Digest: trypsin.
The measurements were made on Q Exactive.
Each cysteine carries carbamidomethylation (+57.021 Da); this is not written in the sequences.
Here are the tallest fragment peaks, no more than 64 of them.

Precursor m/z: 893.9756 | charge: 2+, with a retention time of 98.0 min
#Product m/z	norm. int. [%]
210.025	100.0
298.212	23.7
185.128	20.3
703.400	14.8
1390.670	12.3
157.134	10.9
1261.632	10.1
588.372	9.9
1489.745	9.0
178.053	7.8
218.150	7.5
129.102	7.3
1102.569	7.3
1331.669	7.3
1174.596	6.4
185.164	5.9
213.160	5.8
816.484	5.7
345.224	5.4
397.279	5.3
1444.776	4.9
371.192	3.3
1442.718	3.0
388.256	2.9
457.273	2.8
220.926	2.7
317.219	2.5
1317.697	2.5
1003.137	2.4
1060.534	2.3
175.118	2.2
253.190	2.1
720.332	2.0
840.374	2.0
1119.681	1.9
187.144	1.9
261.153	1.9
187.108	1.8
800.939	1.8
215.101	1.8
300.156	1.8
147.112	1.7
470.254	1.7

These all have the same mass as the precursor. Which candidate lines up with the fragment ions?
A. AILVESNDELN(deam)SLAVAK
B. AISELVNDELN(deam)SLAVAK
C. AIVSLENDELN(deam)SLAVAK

Candidate A, AILVESNDELN(deam)SLAVAK. Compare the matched b and y ions: 14 for A, 10 for B and 10 for C.

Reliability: high
Fragment matches:
298.212: b3
185.128: b2
703.400: y7
1390.670: y13
157.134: a2
1261.632: y12
588.372: y6
1489.745: y14
218.150: y2
129.102: y1-H2O
1174.596: y11
185.164: int LV-CO
213.160: int LV
816.484: y8
397.279: b4
388.256: y4
317.219: y3
147.112: y1